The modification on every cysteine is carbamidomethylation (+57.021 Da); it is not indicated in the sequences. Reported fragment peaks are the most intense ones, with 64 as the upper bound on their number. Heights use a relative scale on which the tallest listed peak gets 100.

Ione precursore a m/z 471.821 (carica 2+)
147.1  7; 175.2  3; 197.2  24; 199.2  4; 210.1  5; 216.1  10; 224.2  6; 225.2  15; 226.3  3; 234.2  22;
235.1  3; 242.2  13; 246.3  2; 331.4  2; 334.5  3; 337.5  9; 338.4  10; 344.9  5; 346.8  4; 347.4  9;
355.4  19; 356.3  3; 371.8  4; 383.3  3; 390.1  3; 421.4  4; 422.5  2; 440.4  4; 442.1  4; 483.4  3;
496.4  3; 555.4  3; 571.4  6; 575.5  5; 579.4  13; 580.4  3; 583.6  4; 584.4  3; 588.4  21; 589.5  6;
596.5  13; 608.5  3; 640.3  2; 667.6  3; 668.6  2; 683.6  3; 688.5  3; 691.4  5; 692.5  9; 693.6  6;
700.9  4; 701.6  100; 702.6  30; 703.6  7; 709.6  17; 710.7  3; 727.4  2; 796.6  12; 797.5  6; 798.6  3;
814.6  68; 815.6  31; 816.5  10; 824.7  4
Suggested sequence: KLLQILSK (confidence 0.90)
Modifications: none | Theoretical neutral mass: 941.6274 Da | Share of listed intensity explained: 72% | Cleavages seen: 7 of 7 | Order taken from the database: none
Labelled peaks: [(701.6, "y(6)"), (814.6, "y(7)"), (815.6, "y(7) 13C"), (702.6, "y(6) 13C"), (234.2, "y(2)"), (588.4, "y(5)"), (355.4, "b(3)"), (709.6, "b(6)"), (225.2, "b(2)-NH3"), (596.5, "b(5)"), (242.2, "b(2)"), (579.4, "b(5)-NH3"), (796.6, "b(7)"), (338.4, "b(3)-NH3"), (216.1, "y(2)-H2O"), (692.5, "b(6)-NH3"), (347.4, "y(3)"), (147.1, "y(1)"), (224.2, "b(2)-H2O"), (589.5, "y(5) 13C"), (571.4, "y(5)-NH3"), (580.4, "b(5)-NH3 13C"), (356.3, "b(3) 13C"), (483.4, "b(4)"), (710.7, "b(6) 13C")]

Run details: Sample species: Sus scrofa domesticus. Experimental condition: strain: Pietrain; material: epididymal spermatozoa; health: mature fertile; fraction: gel band 15; extract: SDS extraction, SDS-PAGE in-gel tryptic digest. Protease: trypsin. The mass spectrometer used was LTQ Orbitrap Velos, with CID as the fragmentation method. Fragment masses are of low resolution, good to about 0.5 m/z.